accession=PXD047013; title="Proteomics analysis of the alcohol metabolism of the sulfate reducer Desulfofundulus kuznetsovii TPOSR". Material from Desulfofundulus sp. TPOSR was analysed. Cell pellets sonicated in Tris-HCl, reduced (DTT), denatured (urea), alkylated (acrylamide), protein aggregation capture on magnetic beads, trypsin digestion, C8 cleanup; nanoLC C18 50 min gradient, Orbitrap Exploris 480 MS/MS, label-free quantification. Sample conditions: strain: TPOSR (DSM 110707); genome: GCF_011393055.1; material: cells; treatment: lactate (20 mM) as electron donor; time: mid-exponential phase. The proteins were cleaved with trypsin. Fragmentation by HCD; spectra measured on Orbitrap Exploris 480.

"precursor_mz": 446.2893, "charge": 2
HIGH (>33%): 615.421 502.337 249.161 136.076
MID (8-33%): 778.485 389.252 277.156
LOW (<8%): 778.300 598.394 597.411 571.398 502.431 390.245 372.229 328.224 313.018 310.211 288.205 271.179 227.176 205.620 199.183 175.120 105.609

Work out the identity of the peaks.
175.120 y1 +R | 288.205 y2 +L | 389.252 y3 +T | 502.337 y4 +L | 615.421 y5 +L | 778.485 y6 +Y | 277.156 b2 +LY | 390.245 b3 +L | 271.179 y2-NH3 | 597.411 y5-H2O | 598.394 y5-NH3 | 372.229 b3-H2O | 249.161 a2 | 199.183 internal LL-CO | 227.176 internal LL | 328.224 internal LLT | 136.076 imm(Y)

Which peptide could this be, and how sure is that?
LYLLTLR
Estimated confidence: 99%
Could also be: none